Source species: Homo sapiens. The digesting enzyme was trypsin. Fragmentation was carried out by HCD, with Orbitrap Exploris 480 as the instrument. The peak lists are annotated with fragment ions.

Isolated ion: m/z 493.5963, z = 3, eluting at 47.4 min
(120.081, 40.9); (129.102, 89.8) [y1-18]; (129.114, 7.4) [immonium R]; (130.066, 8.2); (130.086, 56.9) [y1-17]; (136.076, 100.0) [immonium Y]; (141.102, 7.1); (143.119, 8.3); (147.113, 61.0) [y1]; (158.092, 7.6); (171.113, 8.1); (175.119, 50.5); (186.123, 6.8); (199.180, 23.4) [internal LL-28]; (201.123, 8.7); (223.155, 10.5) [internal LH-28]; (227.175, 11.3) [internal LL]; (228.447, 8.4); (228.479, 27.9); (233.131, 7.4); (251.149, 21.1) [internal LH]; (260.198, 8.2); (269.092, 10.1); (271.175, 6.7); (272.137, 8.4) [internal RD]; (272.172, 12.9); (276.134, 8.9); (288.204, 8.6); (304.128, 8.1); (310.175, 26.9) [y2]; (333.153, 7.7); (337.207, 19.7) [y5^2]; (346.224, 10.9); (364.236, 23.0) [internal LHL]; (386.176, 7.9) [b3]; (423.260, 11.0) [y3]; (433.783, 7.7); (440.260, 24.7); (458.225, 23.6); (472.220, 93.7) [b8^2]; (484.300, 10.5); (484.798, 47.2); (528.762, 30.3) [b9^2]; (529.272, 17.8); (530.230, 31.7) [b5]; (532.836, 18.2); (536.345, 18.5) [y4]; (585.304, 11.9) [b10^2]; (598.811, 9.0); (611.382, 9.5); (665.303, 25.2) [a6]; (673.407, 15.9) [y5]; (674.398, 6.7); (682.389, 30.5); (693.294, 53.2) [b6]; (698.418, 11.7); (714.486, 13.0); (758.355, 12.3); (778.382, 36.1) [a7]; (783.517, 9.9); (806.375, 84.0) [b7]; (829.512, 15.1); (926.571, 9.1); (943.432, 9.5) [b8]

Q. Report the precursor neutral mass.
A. The value is 1477.767 Da, the product of (m/z − 1.00728) and 3.

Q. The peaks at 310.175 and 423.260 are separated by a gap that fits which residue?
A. The two peaks differ by 113.085; this matches leucine or isoleucine (L/I), residue mass 113.084.

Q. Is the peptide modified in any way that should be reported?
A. None.

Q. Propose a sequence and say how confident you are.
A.
  NRDSGYLHLLYK [near certain]

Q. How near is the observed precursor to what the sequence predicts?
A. m/z calculated: 493.5965. Resulting error: -0.5 ppm.

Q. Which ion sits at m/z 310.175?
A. You are looking at y2 at m/z 310.175, which corresponds to the last 2 residues (YK), charge 1+.

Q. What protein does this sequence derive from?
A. Nuclear pore complex protein Nup214 (NUP214, P35658), residues 789 to 800.

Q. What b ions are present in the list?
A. b3, b5, b6, b7, b8, b9 and b10.